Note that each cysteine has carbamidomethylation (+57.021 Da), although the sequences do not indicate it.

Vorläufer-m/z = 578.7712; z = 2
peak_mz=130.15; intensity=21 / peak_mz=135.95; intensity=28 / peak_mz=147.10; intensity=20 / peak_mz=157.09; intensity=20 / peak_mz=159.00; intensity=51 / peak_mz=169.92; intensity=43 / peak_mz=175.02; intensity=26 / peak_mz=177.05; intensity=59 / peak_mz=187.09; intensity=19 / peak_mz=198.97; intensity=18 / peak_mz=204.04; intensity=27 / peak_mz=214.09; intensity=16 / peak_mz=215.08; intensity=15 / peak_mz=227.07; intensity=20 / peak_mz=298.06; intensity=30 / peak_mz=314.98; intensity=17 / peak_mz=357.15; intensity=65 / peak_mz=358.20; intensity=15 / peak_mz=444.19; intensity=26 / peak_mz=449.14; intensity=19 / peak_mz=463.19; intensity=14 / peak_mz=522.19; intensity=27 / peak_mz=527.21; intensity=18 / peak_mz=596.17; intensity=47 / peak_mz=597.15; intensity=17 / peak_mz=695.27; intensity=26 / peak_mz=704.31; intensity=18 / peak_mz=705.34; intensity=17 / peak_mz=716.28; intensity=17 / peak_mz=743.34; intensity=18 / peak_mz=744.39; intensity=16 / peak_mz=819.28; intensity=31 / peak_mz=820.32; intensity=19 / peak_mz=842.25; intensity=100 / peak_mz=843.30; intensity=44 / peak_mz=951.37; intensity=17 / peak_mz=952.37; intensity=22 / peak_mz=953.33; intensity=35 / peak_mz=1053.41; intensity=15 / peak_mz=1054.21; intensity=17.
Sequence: WQFVFNCR, firm, 99%
PTMs: only the fixed ones
Elemental formula: C54H73N15O12S
Calculated mass: 1155.5284 Da
Precursor error: -0.5 ppm
Share of listed intensity explained: 39%
Bonds covered: 5 of 7
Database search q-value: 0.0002
Protein's organism: Trichodesmium erythraeum
Neutral mass: 1155.528 Da
Residues the ladder does not order: W1-Q2, N6-C7
Assigned peaks: 157.09 [y1-H2O+], 175.02 [y1+], 298.06 [b2-NH3+], 314.98 [b2+], 444.19 [b3-H2O+], 449.14 [y3+], 596.17 [y4+], 597.15 [y4+ 13C], 695.27 [y5+], 842.25 [y6+], 843.30 [y6+ 13C], 952.37 [y7-H2O+], 953.33 [y7-NH3+]

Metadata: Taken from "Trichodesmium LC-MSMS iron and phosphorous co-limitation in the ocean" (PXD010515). Derived from Trichodesmium erythraeum IMS101. Conditions of this sample: strain: IMS101. Proteins were subjected to digestion with trypsin. The data come from Orbitrap Fusion. Fragment masses are of low resolution, good to about 0.5 m/z.